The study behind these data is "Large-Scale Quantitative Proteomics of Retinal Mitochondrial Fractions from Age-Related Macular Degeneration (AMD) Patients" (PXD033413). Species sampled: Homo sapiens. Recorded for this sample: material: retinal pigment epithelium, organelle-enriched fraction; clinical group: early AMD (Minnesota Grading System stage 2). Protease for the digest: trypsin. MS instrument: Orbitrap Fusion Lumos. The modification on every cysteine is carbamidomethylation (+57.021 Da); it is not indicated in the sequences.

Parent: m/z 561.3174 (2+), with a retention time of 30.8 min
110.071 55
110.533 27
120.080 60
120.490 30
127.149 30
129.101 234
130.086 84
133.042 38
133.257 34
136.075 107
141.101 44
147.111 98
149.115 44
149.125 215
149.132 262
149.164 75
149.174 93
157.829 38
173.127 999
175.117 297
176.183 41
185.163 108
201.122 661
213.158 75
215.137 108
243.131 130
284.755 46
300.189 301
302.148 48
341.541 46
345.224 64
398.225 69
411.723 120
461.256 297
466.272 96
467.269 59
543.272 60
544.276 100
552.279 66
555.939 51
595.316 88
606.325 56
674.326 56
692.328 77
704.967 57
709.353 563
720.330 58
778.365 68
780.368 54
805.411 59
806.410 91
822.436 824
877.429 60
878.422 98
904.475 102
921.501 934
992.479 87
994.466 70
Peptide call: SIVLNEYKR, 99%
Formula: C50H84N14O15 | Theoretical neutral mass: 1120.6241 Da | Precursor mass error: -3.4 ppm | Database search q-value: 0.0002 | Species: Homo sapiens | Residues whose order the peaks leave open: S1-I2, Y7-K8
Peak annotations: 175.117 [y1] | 466.272 [y3] | 595.316 [y4] | 709.353 [y5] | 822.436 [y6] | 411.723 [y6^2] | 921.501 [y7] | 461.256 [y7^2] | 201.122 [b2] | 300.189 [b3] | 692.328 [y5-NH3] | 805.411 [y6-NH3] | 904.475 [y7-NH3] | 173.127 [a2] | 185.163 [int(IV-CO)] | 213.158 [int(IV)] | 136.075 [immonium Y]